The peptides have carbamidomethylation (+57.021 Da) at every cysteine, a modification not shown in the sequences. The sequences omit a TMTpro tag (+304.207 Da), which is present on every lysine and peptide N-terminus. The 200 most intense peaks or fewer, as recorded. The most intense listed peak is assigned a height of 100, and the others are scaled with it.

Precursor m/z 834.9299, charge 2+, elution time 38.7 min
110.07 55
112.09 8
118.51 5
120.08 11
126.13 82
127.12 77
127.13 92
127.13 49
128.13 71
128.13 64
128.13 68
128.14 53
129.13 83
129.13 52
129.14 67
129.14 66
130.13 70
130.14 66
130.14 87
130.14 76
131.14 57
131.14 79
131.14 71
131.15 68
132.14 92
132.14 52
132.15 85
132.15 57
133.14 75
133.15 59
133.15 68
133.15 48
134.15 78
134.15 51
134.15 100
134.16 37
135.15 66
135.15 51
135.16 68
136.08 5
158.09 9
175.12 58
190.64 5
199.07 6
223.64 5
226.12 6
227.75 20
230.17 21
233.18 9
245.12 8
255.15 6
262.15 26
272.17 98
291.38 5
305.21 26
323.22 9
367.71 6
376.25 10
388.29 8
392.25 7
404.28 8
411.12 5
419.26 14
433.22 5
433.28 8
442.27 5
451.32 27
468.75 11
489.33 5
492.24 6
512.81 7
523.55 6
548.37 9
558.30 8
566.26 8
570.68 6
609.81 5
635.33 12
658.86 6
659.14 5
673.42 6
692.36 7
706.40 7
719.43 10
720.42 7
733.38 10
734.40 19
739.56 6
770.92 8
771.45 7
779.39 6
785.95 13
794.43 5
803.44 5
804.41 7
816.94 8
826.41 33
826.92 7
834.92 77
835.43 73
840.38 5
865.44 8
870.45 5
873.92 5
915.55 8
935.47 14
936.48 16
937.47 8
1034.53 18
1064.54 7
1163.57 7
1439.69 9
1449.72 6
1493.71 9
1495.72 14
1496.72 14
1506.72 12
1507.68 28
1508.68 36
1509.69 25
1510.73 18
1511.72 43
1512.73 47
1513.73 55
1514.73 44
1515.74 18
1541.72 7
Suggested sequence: NSEVMAQLTESR
Estimated confidence: 99%
Elemental formula: C62[13C]7H118N18[15N]2O25S
Precursor error: -1.2 ppm
Cleavages seen: 10 of 11
From protein: Coiled-coil domain-containing protein 18 (CCDC18, Q5T9S5)
Protein's organism: Homo sapiens
Identified fragments: [(175.12, "y_1"), (262.15, "y_2"), (492.24, "y_4"), (733.38, "y_6"), (804.41, "y_7"), (935.47, "y_8"), (1034.53, "y_9"), (1163.57, "y_10"), (419.26, "b_1"), (635.33, "b_3"), (734.40, "b_4"), (865.44, "b_5"), (936.48, "b_6"), (1064.54, "b_7"), (158.09, "y_1-NH3"), (245.12, "y_2-NH3"), (706.40, "a_4"), (826.41, "precursor-NH3^2"), (112.09, "imm. R-NH3"), (305.21, "whole tag"), (126.13, "tag reporter"), (127.12, "tag reporter"), (127.13, "tag reporter"), (127.13, "tag reporter"), (128.13, "tag reporter"), (128.13, "tag reporter"), (128.13, "tag reporter"), (128.14, "tag reporter"), (129.13, "tag reporter"), (129.13, "tag reporter"), (129.14, "tag reporter"), (129.14, "tag reporter"), (130.13, "tag reporter"), (130.14, "tag reporter"), (130.14, "tag reporter"), (130.14, "tag reporter"), (131.14, "tag reporter"), (131.14, "tag reporter"), (131.14, "tag reporter"), (131.15, "tag reporter"), (132.14, "tag reporter"), (132.14, "tag reporter"), (132.15, "tag reporter"), (132.15, "tag reporter"), (133.14, "tag reporter"), (133.15, "tag reporter"), (133.15, "tag reporter"), (133.15, "tag reporter"), (134.15, "tag reporter"), (134.15, "tag reporter"), (134.15, "tag reporter"), (134.16, "tag reporter"), (135.15, "tag reporter"), (135.15, "tag reporter"), (135.16, "tag reporter"), (826.92, "precursor-NH3^2+i"), (937.47, "b_6+i")]

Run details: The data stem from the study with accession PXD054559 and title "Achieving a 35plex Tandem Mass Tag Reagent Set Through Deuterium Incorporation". The biological material was derived from Homo sapiens. Protease for the digest: trypsin. The fragments were produced by HCD.